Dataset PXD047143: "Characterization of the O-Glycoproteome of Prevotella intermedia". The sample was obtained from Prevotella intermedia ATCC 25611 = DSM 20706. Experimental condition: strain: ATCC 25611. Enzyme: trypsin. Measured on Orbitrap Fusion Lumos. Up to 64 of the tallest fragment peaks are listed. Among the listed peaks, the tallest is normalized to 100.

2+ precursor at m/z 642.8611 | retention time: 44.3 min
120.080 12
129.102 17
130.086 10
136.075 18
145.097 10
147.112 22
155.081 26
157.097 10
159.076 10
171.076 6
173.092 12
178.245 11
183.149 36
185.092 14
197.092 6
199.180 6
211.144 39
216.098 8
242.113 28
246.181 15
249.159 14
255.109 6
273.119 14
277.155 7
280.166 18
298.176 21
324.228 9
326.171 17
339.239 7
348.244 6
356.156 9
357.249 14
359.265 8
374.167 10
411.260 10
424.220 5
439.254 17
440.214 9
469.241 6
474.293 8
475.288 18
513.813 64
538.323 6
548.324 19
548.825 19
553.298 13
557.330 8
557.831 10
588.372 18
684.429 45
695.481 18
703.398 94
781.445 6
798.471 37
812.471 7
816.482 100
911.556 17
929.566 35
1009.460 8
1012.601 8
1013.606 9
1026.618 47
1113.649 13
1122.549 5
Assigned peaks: 147.112 y1, 246.181 y2, 359.265 y3, 474.293 y4, 684.429 y6, 798.471 y7, 911.556 y8, 1012.601 y9, 159.076 b2, 273.119 b3, 374.167 b4, 129.102 y1-H2O, 130.086 y1-NH3, 781.445 y7-NH3, 255.109 b3-H2O, 356.156 b4-H2O, 469.241 b5-H2O, 1013.606 y9 iso1
Shortlist:
#1 TGNTLNPLDIVK (99%)
Calculated mass: 1283.7085 Da | Mass error: -0.7 ppm | Intensity explained: 22% | Cleavages seen: 9 of 11 | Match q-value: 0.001